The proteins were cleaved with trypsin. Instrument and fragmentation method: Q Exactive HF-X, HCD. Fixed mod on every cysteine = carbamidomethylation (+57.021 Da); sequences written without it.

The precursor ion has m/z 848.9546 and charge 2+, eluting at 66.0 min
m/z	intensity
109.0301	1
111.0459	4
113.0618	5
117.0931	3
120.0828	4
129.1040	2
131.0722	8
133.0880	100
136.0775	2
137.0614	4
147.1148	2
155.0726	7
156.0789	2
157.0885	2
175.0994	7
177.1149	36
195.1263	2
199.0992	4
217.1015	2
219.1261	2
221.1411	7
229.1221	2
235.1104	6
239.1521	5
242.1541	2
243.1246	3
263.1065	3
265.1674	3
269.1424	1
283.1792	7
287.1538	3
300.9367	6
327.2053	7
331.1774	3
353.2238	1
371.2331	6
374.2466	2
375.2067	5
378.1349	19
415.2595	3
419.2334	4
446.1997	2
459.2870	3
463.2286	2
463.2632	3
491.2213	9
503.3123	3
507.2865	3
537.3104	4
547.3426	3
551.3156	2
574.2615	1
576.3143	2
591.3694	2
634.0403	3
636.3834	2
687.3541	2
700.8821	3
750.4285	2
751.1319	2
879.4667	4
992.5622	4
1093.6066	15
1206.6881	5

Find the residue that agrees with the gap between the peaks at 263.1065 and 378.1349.
The gap equals 115.0284 and corresponds to aspartate (D), which has a residue mass of 115.0269.

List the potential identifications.
  N(deam)FDLITLENVYNLK [confident]

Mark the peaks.
b3 (378.1349), y9 (1093.6066), b4 (491.2213), a2 (235.1104), y10 (1206.6881), y4 (537.3104), y7 (879.4667), y8 (992.5622), imm F (120.0828), b2 (263.1065), y6 (750.4285), y3 (374.2466), a4 (463.2286), y1 (147.1148), imm Y (136.0775), y1-H2O (129.1040), y5 (636.3834)

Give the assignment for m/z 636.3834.
m/z 636.3834 represents y5, namely the last 5 residues (VYNLK), charge 1+.